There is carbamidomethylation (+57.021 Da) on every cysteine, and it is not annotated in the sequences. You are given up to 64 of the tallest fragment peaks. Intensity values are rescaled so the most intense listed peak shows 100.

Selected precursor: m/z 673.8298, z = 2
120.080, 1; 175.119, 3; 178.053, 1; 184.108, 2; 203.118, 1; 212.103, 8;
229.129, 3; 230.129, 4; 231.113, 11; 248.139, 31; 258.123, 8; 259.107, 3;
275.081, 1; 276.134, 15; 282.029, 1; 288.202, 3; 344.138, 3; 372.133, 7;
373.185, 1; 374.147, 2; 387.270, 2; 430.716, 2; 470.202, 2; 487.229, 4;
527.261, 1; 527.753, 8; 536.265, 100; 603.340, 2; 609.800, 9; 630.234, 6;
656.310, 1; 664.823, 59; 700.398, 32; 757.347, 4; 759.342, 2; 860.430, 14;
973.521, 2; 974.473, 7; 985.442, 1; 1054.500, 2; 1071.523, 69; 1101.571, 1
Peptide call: QFPNCPSEVIR (prob. 99%)
Mods: only the fixed ones
Calculated monoisotopic mass: 1345.6449 Da
Precursor mass error: +0.1 ppm
Share of listed intensity explained: 91%
Bond coverage: 9 of 10
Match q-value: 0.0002
Protein match: Pre-mRNA-splicing factor brr2 (brr2, Q9UT24)
Taxon: Schizosaccharomyces pombe
Order not shown by the fragments: S7-E8
Marked peaks: 175.119 is y1; 288.202 is y2; 387.270 is y3; 603.340 is y5; 700.398 is y6; 860.430 is y7; 430.716 is y7^2+; 974.473 is y8; 1071.523 is y9; 536.265 is y9^2+; 609.800 is y10^2+; 276.134 is b2; 373.185 is b3; 487.229 is b4; 1054.500 is y9-NH3; 527.261 is y9-H2O^2+; 527.753 is y9-NH3^2+; 258.123 is b2-H2O; 259.107 is b2-NH3; 470.202 is b4-NH3; 630.234 is b5-NH3; 248.139 is a2; 664.823 is parent-H2O^2+; 184.108 is PN-CO internal; 212.103 is PN internal; 275.081 is NC internal; 372.133 is PNC internal; 120.080 is imm. F

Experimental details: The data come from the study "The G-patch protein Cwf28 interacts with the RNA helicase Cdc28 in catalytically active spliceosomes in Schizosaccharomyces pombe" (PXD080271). The sample is from Schizosaccharomyces pombe. The study asks which proteins associate with the essential fission yeast G-patch protein Cwf28, to place it within the spliceosome. Native Cwf28-containing complexes were isolated by tandem affinity purification from a TAP-tagged strain and identified by LC-MS/MS. Two biological replicates were each measured in technical duplicate, with no control pulldown. Sample details: strain: h- cwf28-TAP::KanMX4; genotype: Cwf28 C-terminally TAP-tagged; material: tandem affinity purification eluate from cells; treatment: bait: Cwf28-TAP; medium: YE + 5S, 32 °C; extract: tandem affinity purification, tryptic digest. The digesting enzyme was trypsin. Instrument and fragmentation method: LTQ Orbitrap Elite, HCD.